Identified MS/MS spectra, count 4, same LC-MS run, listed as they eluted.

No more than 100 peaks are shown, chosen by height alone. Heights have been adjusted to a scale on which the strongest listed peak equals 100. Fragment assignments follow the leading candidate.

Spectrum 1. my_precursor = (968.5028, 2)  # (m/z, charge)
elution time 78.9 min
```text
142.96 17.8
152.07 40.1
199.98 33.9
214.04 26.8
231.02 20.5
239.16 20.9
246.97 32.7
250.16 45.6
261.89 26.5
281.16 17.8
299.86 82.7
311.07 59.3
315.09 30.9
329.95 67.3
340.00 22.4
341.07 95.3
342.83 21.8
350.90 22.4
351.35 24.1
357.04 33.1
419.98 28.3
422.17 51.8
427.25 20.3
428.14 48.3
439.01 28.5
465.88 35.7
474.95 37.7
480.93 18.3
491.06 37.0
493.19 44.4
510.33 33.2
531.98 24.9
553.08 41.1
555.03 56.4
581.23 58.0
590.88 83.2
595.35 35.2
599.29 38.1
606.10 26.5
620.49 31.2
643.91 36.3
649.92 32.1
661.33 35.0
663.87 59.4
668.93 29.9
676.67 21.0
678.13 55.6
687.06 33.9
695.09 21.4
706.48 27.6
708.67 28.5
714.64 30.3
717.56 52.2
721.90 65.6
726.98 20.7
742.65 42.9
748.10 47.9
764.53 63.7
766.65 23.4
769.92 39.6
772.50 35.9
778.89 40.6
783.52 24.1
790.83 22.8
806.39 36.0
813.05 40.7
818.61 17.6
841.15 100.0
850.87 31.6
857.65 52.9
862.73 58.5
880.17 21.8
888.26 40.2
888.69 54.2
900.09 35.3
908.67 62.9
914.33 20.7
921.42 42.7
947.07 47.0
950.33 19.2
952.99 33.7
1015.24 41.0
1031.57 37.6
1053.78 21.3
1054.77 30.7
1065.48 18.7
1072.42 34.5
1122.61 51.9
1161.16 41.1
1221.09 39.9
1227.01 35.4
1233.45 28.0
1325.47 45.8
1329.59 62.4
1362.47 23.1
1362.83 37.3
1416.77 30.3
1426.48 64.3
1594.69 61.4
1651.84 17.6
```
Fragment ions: 531.98: y4, 1015.24: y9, 1426.48: y14, 1594.69: y16, 142.96: b2, 214.04: b3, 439.01: b5, 510.33: b6, 581.23: b7, 678.13: b8, 921.42: b11, 950.33: a12
Match: AAAQPAAPTAAGTEPVPM(+15.99)LR
P(correct): 99%
Source protein: Protein-glutamate methylesterase/protein-glutamine glutaminase (cheB, Q0K4N0)
Residues: 139-158
Measured neutral mass: 1934.991 Da

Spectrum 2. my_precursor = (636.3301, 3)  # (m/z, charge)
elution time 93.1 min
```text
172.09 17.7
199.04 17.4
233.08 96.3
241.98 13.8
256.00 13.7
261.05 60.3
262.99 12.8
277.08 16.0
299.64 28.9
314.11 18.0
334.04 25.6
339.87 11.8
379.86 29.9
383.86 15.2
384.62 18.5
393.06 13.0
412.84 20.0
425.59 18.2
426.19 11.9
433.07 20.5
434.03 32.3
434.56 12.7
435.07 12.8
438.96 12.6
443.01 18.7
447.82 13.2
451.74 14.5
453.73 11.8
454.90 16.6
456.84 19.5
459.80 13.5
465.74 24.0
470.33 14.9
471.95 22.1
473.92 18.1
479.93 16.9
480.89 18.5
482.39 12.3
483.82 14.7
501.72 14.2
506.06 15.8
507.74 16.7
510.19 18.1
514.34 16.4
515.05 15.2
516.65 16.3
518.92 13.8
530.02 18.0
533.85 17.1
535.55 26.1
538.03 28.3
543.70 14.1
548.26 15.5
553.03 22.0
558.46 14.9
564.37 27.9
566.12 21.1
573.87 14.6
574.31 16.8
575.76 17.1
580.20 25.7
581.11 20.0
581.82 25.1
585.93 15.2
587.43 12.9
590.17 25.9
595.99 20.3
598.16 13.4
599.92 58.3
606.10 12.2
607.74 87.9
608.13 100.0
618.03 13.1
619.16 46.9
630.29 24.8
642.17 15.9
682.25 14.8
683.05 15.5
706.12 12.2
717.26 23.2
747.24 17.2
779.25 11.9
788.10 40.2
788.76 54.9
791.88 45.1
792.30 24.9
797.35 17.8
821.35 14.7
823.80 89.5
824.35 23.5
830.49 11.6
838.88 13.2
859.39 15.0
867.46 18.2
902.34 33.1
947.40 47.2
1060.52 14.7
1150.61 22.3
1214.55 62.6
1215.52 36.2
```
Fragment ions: 393.06: y3, 619.16: y5, 747.24: y6, 947.40: y8, 1060.52: y9, 1214.55: y11, 608.13: y11(2+), 788.76: y14(2+), 823.80: y15(2+), 261.05: b2, 480.89: b9(2+), 314.11: b3-H2O, 233.08: a2, 1215.52: y11 13C
Match: IFADM(+15.99)VPGITVKPEAM(+15.99)R
P(correct): 99%
Source protein: Argininosuccinate lyase (argH, Q0K7M0)
Residues: 349-365
Measured neutral mass: 1905.968 Da

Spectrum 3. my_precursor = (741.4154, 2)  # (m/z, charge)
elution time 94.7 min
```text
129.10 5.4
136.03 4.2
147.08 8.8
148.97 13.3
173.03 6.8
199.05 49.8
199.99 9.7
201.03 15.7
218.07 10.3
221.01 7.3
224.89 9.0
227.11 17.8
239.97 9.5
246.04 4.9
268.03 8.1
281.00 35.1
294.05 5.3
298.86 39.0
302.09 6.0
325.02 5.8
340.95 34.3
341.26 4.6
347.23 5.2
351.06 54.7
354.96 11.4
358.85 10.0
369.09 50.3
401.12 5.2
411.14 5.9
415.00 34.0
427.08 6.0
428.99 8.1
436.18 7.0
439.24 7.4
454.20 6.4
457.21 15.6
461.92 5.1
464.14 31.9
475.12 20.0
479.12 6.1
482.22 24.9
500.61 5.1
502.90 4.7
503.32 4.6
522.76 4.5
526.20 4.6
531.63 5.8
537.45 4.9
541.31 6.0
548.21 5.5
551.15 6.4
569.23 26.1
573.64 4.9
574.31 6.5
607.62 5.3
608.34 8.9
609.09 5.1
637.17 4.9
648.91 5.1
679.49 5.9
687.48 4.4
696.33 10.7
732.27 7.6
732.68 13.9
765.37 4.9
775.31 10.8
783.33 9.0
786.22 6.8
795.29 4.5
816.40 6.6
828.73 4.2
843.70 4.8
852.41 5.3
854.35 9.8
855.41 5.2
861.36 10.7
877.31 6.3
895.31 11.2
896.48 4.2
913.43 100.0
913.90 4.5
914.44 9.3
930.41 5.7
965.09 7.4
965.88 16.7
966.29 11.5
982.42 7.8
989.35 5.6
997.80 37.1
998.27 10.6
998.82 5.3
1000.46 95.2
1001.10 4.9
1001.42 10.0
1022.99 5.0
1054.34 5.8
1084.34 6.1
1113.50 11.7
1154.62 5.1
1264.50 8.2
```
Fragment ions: 147.08: y1, 218.07: y2, 347.23: y3, 475.12: y4, 574.31: y5, 687.48: y6, 816.40: y7, 913.43: y8, 1000.46: y9, 1113.50: y10, 268.03: b3, 369.09: b4, 482.22: b5, 569.23: b6, 795.29: b8, 1264.50: b12, 129.10: y1-H2O, 201.03: y2-NH3, 982.42: y9-H2O, 351.06: b4-H2O, 464.14: b5-H2O, 551.15: b6-H2O, 989.35: b10-H2O, 239.97: a3, 454.20: a5, 541.31: a6, 457.21: y4-H2O or y8(2+)
Match: (-17.03)-QGVTLSPELVKEAK
P(correct): 99%
Source protein: ABC transporter substrate-binding protein (H16_A1399, Q0KBT6)
Residues: 308-321
Measured neutral mass: 1480.816 Da

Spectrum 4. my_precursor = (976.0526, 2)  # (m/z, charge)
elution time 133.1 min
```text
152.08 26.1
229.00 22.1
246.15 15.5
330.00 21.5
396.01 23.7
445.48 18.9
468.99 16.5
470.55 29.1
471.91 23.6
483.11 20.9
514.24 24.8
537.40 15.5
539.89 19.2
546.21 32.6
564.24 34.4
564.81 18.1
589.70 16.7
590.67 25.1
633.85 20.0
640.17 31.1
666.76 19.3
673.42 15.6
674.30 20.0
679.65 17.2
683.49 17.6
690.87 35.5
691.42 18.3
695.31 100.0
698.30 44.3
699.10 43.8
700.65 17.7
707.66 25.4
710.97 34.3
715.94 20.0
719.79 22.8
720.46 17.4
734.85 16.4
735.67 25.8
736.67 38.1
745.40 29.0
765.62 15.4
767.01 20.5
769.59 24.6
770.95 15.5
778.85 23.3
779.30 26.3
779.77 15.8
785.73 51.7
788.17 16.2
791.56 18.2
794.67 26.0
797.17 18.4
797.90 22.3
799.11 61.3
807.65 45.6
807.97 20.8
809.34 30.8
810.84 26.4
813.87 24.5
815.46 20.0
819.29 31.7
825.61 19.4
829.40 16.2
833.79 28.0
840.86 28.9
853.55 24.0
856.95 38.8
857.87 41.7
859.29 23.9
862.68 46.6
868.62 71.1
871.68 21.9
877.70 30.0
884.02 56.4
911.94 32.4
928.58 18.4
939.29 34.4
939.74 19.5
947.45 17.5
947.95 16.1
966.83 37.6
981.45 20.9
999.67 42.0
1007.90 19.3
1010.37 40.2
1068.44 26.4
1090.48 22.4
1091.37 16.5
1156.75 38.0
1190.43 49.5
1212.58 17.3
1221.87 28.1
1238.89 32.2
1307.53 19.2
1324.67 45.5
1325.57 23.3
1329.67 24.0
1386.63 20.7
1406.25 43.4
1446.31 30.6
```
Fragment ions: 698.30: y6, 868.62: y8, 981.45: y9, 1324.67: y12, 884.02: y17(2+), 514.24: b6, 966.83: precursor-H2O(2+), 1325.57: y12 13C
Match: LATGGNLNNDIGLPLTVLR
P(correct): 90%
Source protein: UDP-N-acetylmuramoyl-tripeptide--D-alanyl-D-alanine ligase (murF, Q0K6M0)
Residues: 137-155
Measured neutral mass: 1950.091 Da

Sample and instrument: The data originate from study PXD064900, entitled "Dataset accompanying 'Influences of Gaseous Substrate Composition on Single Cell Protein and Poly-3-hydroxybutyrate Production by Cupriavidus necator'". This one is from Cupriavidus necator H16. The sample was digested using trypsin. Acquisition was done on Orbitrap Fusion Lumos. Fragments were measured at unit resolution, so match them within 0.5 m/z.